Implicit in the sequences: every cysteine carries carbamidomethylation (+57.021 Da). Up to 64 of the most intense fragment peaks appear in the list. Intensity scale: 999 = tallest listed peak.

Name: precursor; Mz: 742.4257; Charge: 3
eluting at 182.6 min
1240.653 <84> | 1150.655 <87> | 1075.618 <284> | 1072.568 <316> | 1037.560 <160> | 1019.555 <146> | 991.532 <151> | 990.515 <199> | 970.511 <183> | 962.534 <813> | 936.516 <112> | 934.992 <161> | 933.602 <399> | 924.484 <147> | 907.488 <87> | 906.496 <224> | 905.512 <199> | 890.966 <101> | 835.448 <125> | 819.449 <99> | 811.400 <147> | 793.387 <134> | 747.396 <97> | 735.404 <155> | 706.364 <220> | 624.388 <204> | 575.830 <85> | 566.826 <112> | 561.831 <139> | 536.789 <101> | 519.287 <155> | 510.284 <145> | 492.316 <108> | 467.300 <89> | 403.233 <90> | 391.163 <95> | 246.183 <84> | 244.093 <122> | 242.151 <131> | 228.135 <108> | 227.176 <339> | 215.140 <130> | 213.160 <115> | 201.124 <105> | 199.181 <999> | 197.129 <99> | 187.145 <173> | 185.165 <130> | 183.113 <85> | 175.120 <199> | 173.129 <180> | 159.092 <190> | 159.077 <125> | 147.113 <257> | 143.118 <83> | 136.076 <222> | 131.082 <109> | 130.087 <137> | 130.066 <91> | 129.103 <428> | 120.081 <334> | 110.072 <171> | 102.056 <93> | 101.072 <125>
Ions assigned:
y1 147.113
y2 246.183
y3^2 173.129
y4 492.316
y6 735.404
y8 905.512
y9 962.534
y10 1075.618
b2 227.176
b8 936.516
b9 1037.560
b9^2 519.287
b10 1150.655
b10^2 575.830
y1-H2O 129.103
y1-NH3 130.087
y18-NH3^2 991.532
b9-H2O 1019.555
b9-H2O^2 510.284
b10-H2O^2 566.826
a2 199.181
VT-H2O internal 183.113
TI-CO internal 187.145
TI-H2O internal 197.129
VT internal 201.124
TI internal 215.140
LN internal 228.135
NE internal 244.093
NEF internal 391.163
imm. E 102.056
imm. H 110.072
imm. F 120.081
Best candidate: LIESKHEVTILGGLNEFVVK (confidence 99%)
Molecular formula: C102H169N25O30
Protein: Ubiquitin-conjugating enzyme E2 H (UBE2H, P62256)
Protein positions: 18-37
Protein's organism: Homo sapiens
Observed mass: 2224.255 Da
Stretches of unproven order: E3-V8, G13-L14, N15-E16

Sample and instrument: The sample originates from Homo sapiens. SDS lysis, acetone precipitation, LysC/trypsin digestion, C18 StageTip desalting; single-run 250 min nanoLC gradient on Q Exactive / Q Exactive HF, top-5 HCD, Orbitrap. Experimental condition: material: cell line; strain: IOSE397. The proteins underwent trypsin digestion. The fragmentation method was HCD.